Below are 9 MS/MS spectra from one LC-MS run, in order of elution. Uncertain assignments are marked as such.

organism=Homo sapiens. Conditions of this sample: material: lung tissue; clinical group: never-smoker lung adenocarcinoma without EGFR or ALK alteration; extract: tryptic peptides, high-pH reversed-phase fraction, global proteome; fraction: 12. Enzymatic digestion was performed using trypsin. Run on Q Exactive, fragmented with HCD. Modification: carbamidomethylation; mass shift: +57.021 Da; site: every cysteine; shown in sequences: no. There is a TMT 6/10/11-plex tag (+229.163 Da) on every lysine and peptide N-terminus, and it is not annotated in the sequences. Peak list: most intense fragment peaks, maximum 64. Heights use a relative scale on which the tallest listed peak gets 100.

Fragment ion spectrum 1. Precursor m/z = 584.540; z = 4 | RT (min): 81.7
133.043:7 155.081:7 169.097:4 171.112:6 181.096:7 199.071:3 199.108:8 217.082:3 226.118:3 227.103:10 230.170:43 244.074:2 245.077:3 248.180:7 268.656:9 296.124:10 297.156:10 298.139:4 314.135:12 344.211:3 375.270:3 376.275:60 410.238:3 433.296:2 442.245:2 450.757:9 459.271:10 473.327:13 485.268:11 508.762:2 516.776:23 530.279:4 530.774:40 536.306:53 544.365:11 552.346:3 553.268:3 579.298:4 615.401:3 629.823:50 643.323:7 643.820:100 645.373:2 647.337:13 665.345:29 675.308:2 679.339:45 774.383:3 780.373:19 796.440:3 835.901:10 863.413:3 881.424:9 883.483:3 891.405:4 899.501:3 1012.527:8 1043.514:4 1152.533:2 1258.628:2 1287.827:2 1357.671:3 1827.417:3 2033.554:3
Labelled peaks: 643.82 -> b_9²⁺; 376.28 -> y_1; 536.31 -> y_2; 679.34 -> b_10²⁺; 230.17 -> cleaved tag; 530.77 -> b_7²⁺; 665.35 -> y_3; 780.37 -> y_4; 647.34 -> y_3-H2O; 314.14 -> int(PTD); 835.90 -> b_13²⁺; 296.12 -> int(PTD-H2O); 227.10 -> int(PE); 881.42 -> y_5; 450.76 -> b_6²⁺; 268.66 -> y_2²⁺; 199.11 -> int(PT); 133.04 -> Imm-C(cam); 181.10 -> int(PT-H2O); 171.11 -> int(PT-CO); 579.30 -> b_8²⁺; 1043.51 -> b_7-NH3; 169.10 -> int(AP); 298.14 -> int(PEA); 883.48 -> b_6-NH3; 863.41 -> y_5-H2O; 199.07 -> int(TD-H2O); 217.08 -> int(TD); 344.21 -> b_1; 1357.67 -> b_10; 245.08 -> int(DE); 442.25 -> b_6-NH3²⁺
Leading candidate: NLREGTCPEAPTDECK
Certainty: 99%
PTMs: only the fixed ones; Calculated mass: 2334.1350 Da; Intensity explained: 71%

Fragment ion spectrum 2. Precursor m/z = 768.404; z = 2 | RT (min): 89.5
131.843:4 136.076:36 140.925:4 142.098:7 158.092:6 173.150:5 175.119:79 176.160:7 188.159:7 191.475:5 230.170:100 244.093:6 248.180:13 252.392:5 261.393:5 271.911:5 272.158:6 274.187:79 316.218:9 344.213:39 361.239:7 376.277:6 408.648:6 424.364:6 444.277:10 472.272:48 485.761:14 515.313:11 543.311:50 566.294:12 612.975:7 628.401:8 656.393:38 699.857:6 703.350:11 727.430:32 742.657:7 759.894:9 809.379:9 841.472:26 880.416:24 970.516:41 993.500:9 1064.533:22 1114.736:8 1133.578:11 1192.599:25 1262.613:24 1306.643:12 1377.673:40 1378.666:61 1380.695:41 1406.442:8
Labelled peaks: 230.17 -> cleaved tag; 274.19 -> y_2; 175.12 -> y_1; 543.31 -> b_3; 472.27 -> b_2; 970.52 -> b_7; 344.21 -> b_1; 656.39 -> b_4; 136.08 -> Imm-Y; 727.43 -> b_5; 841.47 -> b_6; 1192.60 -> y_10; 880.42 -> y_7; 1262.61 -> b_9; 1064.53 -> y_9; 566.29 -> y_4; 515.31 -> a_3; 1133.58 -> b_8; 444.28 -> a_2; 759.89 -> precursor-NH3²⁺; 316.22 -> a_1; 809.38 -> y_6; 993.50 -> y_8; 628.40 -> a_4; 158.09 -> y_1-NH3; 244.09 -> int(NE)
Leading candidate: NQAIANEYEVR
Certainty: 99%
PTMs: only the fixed ones; Calculated mass: 1534.7943 Da; Intensity explained: 71%

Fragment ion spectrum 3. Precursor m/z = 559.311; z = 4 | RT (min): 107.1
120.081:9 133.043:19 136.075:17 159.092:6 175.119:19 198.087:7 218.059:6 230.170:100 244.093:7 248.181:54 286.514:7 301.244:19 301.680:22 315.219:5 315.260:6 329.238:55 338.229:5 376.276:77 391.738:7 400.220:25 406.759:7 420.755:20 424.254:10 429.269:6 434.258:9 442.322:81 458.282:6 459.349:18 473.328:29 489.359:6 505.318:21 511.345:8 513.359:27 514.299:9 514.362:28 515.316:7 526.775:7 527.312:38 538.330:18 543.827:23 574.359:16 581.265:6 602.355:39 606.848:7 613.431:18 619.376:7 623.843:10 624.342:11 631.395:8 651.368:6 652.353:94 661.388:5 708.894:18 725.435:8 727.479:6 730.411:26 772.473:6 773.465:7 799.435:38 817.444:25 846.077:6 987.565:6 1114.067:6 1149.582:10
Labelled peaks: 230.17 -> cleaved tag; 652.35 -> y_10²⁺; 442.32 -> b_2; 376.28 -> y_1; 329.24 -> b_1; 602.36 -> b_3; 799.44 -> b_5-H2O; 473.33 -> y_2; 730.41 -> b_4; 817.44 -> b_5; 543.83 -> y_8²⁺; 133.04 -> Imm-C(cam); 301.24 -> a_1; 708.89 -> y_11²⁺; 574.36 -> a_3; 624.34 -> y_9²⁺ isotope; 623.84 -> y_9²⁺; 515.32 -> y_7²⁺; 218.06 -> int(GC); 429.27 -> y_5²⁺; 315.22 -> y_3²⁺
Leading candidate: VLCQSLGCGTAVERPK as its M+1 isotope
Certainty: 99%
PTMs: only the fixed ones; Calculated mass: 2232.2124 Da; Intensity explained: 57%

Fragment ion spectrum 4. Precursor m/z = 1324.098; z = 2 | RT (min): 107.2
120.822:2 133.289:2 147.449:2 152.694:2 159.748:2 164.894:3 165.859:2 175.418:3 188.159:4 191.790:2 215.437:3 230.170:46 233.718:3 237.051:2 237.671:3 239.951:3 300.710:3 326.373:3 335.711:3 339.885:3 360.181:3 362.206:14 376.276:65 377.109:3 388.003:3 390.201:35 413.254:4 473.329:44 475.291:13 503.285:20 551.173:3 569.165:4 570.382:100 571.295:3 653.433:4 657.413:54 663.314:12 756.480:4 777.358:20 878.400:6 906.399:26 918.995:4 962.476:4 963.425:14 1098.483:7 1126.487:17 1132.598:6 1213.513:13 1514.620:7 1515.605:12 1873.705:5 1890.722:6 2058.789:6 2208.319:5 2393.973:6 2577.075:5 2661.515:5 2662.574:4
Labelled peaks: 570.38 -> y_3; 376.28 -> y_1; 657.41 -> y_4; 230.17 -> cleaved tag; 473.33 -> y_2; 390.20 -> b_1; 906.40 -> b_5; 503.29 -> b_2; 777.36 -> b_4; 1126.49 -> b_7; 963.43 -> b_6; 362.21 -> a_1; 475.29 -> a_2; 1213.51 -> b_8; 663.31 -> b_3; 1514.62 -> b_11; 1132.60 -> y_8; 1890.72 -> b_14; 2058.79 -> b_16-H2O; 878.40 -> a_5; 1873.71 -> b_14-NH3; 756.48 -> y_5
Leading candidate: CICNEGYSGEDCSEVSPPK as its M+1 isotope
Certainty: 99%
PTMs: only the fixed ones; Calculated mass: 2645.1813 Da; Intensity explained: 80%

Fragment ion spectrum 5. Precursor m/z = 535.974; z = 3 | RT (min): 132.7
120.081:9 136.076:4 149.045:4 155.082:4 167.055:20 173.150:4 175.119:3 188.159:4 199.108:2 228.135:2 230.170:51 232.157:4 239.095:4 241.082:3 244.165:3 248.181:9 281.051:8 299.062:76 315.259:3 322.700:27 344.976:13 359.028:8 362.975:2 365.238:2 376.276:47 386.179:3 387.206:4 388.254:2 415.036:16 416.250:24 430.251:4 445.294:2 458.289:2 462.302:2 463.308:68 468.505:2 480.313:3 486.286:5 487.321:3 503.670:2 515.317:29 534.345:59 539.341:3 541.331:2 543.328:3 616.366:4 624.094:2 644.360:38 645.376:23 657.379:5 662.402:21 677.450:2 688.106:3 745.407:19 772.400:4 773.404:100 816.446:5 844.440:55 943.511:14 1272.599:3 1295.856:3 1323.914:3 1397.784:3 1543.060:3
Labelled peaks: 773.40 -> b_4; 463.31 -> y_2; 534.35 -> y_3; 844.44 -> b_5; 230.17 -> cleaved tag; 376.28 -> y_1; 644.36 -> b_3; 515.32 -> b_2; 322.70 -> y_4-H2O²⁺; 416.25 -> b_1; 645.38 -> y_4-NH3; 662.40 -> y_4; 745.41 -> a_4; 943.51 -> b_6; 816.45 -> a_5; 232.16 -> y_2²⁺; 616.37 -> a_3; 487.32 -> a_2; 388.25 -> a_1; 228.14 -> int(VQ); 445.29 -> y_2-H2O
Leading candidate: WVEEAVQASK as its M+1 isotope
Certainty: 99%
PTMs: only the fixed ones; Calculated mass: 1603.8976 Da; Intensity explained: 69%

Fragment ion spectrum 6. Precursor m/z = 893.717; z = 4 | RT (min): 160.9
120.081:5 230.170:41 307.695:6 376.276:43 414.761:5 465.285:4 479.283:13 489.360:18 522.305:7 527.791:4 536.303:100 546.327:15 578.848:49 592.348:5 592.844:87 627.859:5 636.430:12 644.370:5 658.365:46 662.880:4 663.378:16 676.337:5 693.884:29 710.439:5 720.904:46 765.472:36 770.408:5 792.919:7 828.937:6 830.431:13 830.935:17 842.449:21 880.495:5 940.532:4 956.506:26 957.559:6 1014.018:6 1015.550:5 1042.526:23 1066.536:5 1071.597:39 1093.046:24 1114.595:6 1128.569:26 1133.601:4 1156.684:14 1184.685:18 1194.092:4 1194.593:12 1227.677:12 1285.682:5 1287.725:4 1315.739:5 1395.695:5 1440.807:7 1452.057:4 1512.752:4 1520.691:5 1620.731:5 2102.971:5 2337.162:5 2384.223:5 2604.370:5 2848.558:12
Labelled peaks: 536.30 -> b_7²⁺; 592.84 -> b_8²⁺; 720.90 -> y_10²⁺; 658.37 -> b_9²⁺; 376.28 -> y_1; 230.17 -> cleaved tag; 1071.60 -> b_7; 765.47 -> y_4; 693.88 -> b_10²⁺; 956.51 -> y_14²⁺; 1128.57 -> y_18²⁺; 1093.05 -> y_17²⁺; 1042.53 -> y_16²⁺; 842.45 -> y_12²⁺; 489.36 -> y_2; 1184.69 -> b_8; 830.94 -> b_13²⁺ isotope; 1156.68 -> a_8; 479.28 -> b_6²⁺; 830.43 -> b_13²⁺; 636.43 -> y_3; 1227.68 -> y_8; 1194.59 -> y_19²⁺ isotope; 1440.81 -> y_10; 957.56 -> b_6; 1114.60 -> y_7; 307.70 -> b_3²⁺; 1014.02 -> y_15²⁺; 120.08 -> Imm-F; 414.76 -> b_5²⁺; 710.44 -> b_4-NH3; 880.50 -> y_5; 940.53 -> b_6-NH3; 1194.09 -> y_19²⁺; 527.79 -> b_7-NH3²⁺
Leading candidate: VREITENLMATGDLDQDGRISFDEFIK as its M+1 isotope
Certainty: 99%
PTMs: only the fixed ones; Calculated mass: 3569.8441 Da; Intensity explained: 78%

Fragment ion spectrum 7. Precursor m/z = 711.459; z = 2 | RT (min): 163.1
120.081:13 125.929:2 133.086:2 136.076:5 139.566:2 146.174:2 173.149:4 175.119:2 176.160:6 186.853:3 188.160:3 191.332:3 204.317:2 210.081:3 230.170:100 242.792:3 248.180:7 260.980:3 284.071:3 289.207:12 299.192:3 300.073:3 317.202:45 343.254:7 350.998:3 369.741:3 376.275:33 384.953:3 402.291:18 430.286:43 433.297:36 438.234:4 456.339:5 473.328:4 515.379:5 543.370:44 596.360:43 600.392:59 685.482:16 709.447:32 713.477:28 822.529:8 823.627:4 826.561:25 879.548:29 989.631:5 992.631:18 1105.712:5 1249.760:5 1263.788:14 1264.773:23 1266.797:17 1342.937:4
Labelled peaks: 230.17 -> cleaved tag; 600.39 -> b_4; 317.20 -> b_1; 543.37 -> b_3; 430.29 -> b_2; 596.36 -> y_3; 433.30 -> y_2; 376.28 -> y_1; 709.45 -> y_4; 879.55 -> y_6; 713.48 -> b_5; 826.56 -> b_6; 992.63 -> y_7; 402.29 -> a_2; 685.48 -> a_5; 289.21 -> a_1; 822.53 -> y_5; 1105.71 -> y_8; 989.63 -> b_7; 515.38 -> a_3; 136.08 -> Imm-Y
Leading candidate: SLLGILYGK
Certainty: 99%
PTMs: only the fixed ones; Calculated mass: 1420.9059 Da; Intensity explained: 79%

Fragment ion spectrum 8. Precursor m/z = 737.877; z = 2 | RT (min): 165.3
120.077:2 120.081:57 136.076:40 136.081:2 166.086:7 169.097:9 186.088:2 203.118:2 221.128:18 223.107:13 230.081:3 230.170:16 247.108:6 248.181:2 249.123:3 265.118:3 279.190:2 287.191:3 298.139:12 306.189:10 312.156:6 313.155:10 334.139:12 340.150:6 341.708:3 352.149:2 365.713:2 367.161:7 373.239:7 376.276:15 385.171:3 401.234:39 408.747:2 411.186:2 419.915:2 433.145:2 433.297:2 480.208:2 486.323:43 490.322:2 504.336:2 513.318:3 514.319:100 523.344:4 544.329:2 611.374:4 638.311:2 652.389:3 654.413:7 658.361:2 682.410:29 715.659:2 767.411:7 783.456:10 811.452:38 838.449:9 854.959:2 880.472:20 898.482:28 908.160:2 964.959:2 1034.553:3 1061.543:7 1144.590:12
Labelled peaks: 514.32 -> b_3; 120.08 -> Imm-F; 486.32 -> a_3; 136.08 -> Imm-Y; 401.23 -> b_2; 811.45 -> b_6; 682.41 -> b_5; 898.48 -> b_7; 880.47 -> b_7-H2O; 221.13 -> int(TF-CO); 230.17 -> cleaved tag; 1144.59 -> b_9-H2O; 298.14 -> int(PAE); 334.14 -> int(SYT-H2O); 313.16 -> y_2; 783.46 -> a_6; 169.10 -> int(PA); 166.09 -> y_1; 654.41 -> a_5; 1061.54 -> b_8; 373.24 -> a_2; 247.11 -> int(YT-H2O); 611.37 -> b_4; 265.12 -> int(YT); 249.12 -> int(TF); 385.17 -> int(PAES); 287.19 -> b_1; 352.15 -> int(SYT)
Leading candidate: GNIPAESYTFF
Certainty: 99%
PTMs: only the fixed ones; Calculated mass: 1473.7343 Da; Intensity explained: 80%

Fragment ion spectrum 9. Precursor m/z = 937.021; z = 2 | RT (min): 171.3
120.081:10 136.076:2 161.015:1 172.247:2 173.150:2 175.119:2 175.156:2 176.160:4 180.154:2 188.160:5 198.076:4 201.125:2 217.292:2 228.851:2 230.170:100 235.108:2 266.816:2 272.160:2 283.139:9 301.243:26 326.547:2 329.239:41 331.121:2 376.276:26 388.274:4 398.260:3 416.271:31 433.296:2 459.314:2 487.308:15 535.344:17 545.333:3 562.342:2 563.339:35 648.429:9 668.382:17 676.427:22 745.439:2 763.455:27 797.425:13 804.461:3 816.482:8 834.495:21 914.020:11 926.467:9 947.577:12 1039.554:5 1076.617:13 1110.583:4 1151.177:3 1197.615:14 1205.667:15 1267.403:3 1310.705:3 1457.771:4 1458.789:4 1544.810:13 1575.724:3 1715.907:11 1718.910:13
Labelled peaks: 230.17 -> cleaved tag; 329.24 -> b_1; 563.34 -> b_3; 416.27 -> b_2; 763.46 -> b_5; 376.28 -> y_1; 301.24 -> a_1; 676.43 -> b_4; 834.50 -> b_6; 668.38 -> y_3; 535.34 -> a_3; 1205.67 -> b_9; 487.31 -> y_2-H2O; 1197.62 -> y_8; 1076.62 -> b_8; 797.43 -> y_4; 1544.81 -> y_11; 947.58 -> b_7; 120.08 -> Imm-F; 648.43 -> a_4; 926.47 -> y_5; 816.48 -> b_6-H2O; 1039.55 -> y_6; 388.27 -> a_2; 1457.77 -> y_10; 1110.58 -> y_7; 545.33 -> b_3-H2O; 1310.71 -> y_9; 398.26 -> b_2-H2O; 745.44 -> b_5-H2O; 272.16 -> int(LSA); 235.11 -> int(SF); 136.08 -> Imm-Y; 201.13 -> int(LS)
Leading candidate: VSFLSALEEYT[+27.9949]K
Certainty: 80%
Other contenders: anything else, 20%